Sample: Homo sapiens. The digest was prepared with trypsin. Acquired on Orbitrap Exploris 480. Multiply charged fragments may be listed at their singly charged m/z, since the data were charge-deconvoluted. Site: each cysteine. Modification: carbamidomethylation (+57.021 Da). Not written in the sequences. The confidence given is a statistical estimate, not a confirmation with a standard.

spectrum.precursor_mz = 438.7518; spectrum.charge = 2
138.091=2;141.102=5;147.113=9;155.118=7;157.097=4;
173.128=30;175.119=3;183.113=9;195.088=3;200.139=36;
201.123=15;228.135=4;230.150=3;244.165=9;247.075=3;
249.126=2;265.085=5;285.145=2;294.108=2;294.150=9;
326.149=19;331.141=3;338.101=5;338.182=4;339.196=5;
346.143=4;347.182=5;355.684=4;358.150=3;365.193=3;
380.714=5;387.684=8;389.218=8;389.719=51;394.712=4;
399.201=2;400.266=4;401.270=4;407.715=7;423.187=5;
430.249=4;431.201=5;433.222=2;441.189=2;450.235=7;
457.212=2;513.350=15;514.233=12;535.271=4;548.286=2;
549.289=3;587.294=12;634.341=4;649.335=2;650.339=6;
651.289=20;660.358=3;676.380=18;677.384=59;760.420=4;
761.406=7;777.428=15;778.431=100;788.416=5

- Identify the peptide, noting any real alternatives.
  VTM[Dioxidation]LRPK
P(correct): 90%

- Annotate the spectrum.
  a2 (173.128), y5 (676.380), b2 (201.123), y6 (777.428), y4 (513.350), y2 (244.165), y1 (147.113), b2-H2O (183.113), y6++ (389.218), y3 (400.266), b3-H2O (346.143), internal-M[Dioxidation]LR (433.222)

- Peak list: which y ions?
  y1, y2, y3, y4, y5 and y6.